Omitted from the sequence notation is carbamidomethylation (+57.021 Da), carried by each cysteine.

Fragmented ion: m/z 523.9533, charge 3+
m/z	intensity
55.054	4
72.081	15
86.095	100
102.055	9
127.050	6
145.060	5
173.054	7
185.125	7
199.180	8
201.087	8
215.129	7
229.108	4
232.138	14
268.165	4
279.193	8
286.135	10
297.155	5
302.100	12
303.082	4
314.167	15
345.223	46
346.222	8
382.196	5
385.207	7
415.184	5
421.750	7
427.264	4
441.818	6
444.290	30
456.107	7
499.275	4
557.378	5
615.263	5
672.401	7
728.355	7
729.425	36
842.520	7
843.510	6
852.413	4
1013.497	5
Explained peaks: 72.08: imm(V), 86.10: imm(L/I), 102.06: imm(E), 145.06: a2, 173.05: b2, 201.09: internal-AE, 232.14: y2, 279.19: y5²⁺, 302.10: b3, 345.22: y3, 385.21: internal-GDLV, 415.18: b4, 421.75: y8²⁺, 427.26: y4-NH3, 444.29: y4, 557.38: y5, 615.26: b6, 672.40: y6, 728.36: b7, 729.43: y7, 842.52: y8, 1013.50: b10
Sequences that fit:
1. GDELAELLGDLVIGR [high]
Molecular formula: C68H116N18O24
Mass error: -1.9 ppm
Share of listed intensity explained: 75%
Bond coverage: 11 of 14
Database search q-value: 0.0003
Protein: NADH dehydrogenase, subunit CD (Ubiquinone) (nuoCD, I3R386)
Protein positions: 21-35
Observed mass: 1568.838 Da

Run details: Organism: Haloferax mediterranei ATCC 33500. The sample: strain: R-4 (ATCC 33500); material: membrane fraction (detergent micelles); genotype: wild type; treatment: anaerobic with 50 mM nitrate (denitrifying); time: 6 days anaerobic incubation; medium: 20% salt water with 0.5% yeast extract; extract: Triton X-100 solubilised membrane proteins; method: reversed-phase peptide LC, positive ESI QTOF, Auto MS/MS. Protein cleavage by trypsin. The method of fragmentation was CID.